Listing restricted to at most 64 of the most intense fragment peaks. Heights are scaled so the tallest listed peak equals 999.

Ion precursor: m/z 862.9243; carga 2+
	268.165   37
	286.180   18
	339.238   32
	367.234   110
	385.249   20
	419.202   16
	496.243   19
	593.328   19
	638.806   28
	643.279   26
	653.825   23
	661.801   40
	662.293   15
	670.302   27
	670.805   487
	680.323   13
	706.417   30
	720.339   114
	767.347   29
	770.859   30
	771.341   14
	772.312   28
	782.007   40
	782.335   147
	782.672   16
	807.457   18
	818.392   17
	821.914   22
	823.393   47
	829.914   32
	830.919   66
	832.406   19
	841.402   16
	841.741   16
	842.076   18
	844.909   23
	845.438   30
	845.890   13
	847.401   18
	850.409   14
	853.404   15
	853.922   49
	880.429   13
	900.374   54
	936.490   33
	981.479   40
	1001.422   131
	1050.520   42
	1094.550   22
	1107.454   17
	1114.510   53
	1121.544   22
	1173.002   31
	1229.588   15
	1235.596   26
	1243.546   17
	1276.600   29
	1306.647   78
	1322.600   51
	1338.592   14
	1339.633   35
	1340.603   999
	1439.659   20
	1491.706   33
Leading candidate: LTGM(ox)PDLTLSFM(ox)NPR
Confidence: 0.90
Mods: oxidation on M4 and oxidation on M12 | Molecular formula: C74H121N19O24S2 | Monoisotopic mass: 1723.8273 Da | Precursor error: +3.9 ppm | Share of listed intensity explained: 11% | Bonds covered: 7 of 14 | Protein match: AP-3 complex subunit mu-2 (AP3M2, P53677) | Position in protein: 212-226 | Protein's organism: Homo sapiens
Fragment ions:
- 419.20: b4
- 653.83: y11^2+
- 680.32: y5
- 767.35: y6
- 830.92: parent-CH4SO^2+
- 853.92: parent-H2O^2+
- 880.43: y7
- 981.48: y8
- 1094.55: y9
- 1306.65: y11
- 1339.63: b12

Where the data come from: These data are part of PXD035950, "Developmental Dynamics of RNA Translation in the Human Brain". The sample material stems from Homo sapiens. Experimental condition: material: cerebral cortex; time: adult. Cleaved with trypsin. Instrument used: LTQ Orbitrap Velos. Fragmentation used: CID.